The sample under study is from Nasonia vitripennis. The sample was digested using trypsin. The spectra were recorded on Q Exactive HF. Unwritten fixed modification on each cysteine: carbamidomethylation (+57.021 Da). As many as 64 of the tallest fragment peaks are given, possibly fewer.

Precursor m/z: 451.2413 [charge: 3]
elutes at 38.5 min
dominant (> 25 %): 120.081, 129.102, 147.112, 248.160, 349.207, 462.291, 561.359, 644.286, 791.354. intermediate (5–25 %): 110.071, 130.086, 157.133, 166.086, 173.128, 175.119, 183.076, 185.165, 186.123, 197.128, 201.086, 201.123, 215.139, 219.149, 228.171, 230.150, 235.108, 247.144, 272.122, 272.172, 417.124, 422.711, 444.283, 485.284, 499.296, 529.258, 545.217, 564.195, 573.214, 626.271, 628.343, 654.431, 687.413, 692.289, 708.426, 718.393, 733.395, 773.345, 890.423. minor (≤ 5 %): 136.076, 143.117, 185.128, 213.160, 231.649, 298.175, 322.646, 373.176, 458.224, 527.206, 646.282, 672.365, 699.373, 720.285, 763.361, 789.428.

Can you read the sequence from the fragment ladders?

Neutral precursor mass: 1350.702 Da, from m/z 451.2413 at charge 3+.

y ions: C-terminus first, starting mass water plus a proton (19.018):
y1 147.112: +128.094 = K
y2 248.160: +101.048 = T
y3 349.207: +101.047 = T
y4 462.291: +113.084 = L/I
y5 561.359: +99.068 = V
y6 708.426: +147.067 = F
Interval from the last y ion to the full peptide (MH+): 643.28 = an open gap

In the b series, reading runs from the N-terminus and begins at a proton (1.007):
b2 228.171: +227.164 = a gap (could be K + V, in either order)
b4 458.224: +230.053 = tentatively D + D
b5 529.258: +71.034 = A
b6 644.286: +115.028 = D
b7 791.354: +147.068 = F
b8 890.423: +99.069 = V

These singly charged ions give only part of the sequence: <227.164><230.053>ADFVLTTK. Mass does not tell L from I, so L stands for either.

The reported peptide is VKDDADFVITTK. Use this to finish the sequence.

VK weighs 227.163, for the gap of 227.164.
DD weighs 230.054, for the gap of 230.053.
The peptide's calculated mass is 1350.703 Da.

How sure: very strong
Explained peaks: 147.112 = y1; 248.160 = y2; 349.207 = y3; 462.291 = y4; 231.649 = y4^2; 561.359 = y5; 708.426 = y6; 228.171 = b2; 458.224 = b4; 529.258 = b5; 644.286 = b6; 322.646 = b6^2; 791.354 = b7; 890.423 = b8; 129.102 = y1-18; 130.086 = y1-17; 230.150 = y2-18; 444.283 = y4-18; 626.271 = b6-18; 773.345 = b7-18; 763.361 = a7; 185.165 = int. VI-28; 197.128 = int. IT-18; 213.160 = int. VI; 215.139 = int. IT; 219.149 = int. FV-28; 247.144 = int. FV; 417.124 = int. DDAD; 120.081 = imm. F